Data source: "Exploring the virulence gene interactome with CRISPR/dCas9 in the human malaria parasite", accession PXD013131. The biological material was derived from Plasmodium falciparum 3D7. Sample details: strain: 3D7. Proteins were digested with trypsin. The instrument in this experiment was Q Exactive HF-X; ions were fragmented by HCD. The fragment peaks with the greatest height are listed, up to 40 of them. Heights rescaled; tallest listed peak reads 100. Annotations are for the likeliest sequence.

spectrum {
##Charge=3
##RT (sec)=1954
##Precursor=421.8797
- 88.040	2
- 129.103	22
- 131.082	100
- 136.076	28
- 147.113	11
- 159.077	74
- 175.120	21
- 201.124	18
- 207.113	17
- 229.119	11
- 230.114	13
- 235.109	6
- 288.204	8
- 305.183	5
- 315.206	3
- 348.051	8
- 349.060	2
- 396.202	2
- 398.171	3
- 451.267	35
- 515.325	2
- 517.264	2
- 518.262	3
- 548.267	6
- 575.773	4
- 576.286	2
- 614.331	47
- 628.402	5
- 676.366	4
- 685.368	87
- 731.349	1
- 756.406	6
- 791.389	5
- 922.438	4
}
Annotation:
y1: 147.113
y3: 305.183
y6: 548.267
y7: 676.366
y8: 791.389
y8++: 396.202
y9: 922.438
y10++: 518.262
y11++: 575.773
b2: 229.119
y1-H2O: 129.103
a2: 201.124
immonium D: 88.040
Match: IDLMDKGADASK
Chance of being right: 0.90
PTMs: none
Calculated monoisotopic mass: 1262.6177 Da
Error: -0.3 ppm
Intensity explained: 17%
Bonds covered: 8 of 11
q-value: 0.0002
Precursor neutral mass: 1262.617 Da